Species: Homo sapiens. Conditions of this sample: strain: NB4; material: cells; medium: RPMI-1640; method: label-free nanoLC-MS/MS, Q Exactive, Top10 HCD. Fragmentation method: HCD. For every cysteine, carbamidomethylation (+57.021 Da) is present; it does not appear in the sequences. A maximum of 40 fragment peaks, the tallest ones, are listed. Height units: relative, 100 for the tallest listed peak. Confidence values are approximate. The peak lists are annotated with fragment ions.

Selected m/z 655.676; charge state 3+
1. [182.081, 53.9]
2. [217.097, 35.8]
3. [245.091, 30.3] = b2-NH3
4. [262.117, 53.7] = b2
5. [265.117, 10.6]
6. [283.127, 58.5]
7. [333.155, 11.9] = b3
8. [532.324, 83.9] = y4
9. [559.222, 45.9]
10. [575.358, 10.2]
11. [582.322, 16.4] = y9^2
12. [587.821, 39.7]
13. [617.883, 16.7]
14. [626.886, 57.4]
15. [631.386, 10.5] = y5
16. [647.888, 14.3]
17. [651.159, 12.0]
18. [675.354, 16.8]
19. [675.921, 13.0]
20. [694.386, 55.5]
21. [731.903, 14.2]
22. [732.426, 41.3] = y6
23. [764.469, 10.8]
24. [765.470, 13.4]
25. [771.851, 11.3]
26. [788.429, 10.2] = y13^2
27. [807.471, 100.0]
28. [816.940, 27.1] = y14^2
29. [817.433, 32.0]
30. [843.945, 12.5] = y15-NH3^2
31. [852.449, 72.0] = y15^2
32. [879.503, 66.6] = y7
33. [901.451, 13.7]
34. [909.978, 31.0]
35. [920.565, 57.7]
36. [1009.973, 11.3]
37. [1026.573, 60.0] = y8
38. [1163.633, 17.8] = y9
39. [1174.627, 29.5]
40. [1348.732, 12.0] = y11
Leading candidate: FNAGNIANHFFTVPFLR
How sure: confident
Elemental formula: C94H133N25O22
Calculated monoisotopic mass: 1964.0057 Da
Protein match: UDP-N-acetylhexosamine pyrophosphorylase (UAP1, Q16222)
Neutral mass: 1964.006 Da
Residues the ladder does not order: F1-N2, N5-I6, A7-N8, P14-R17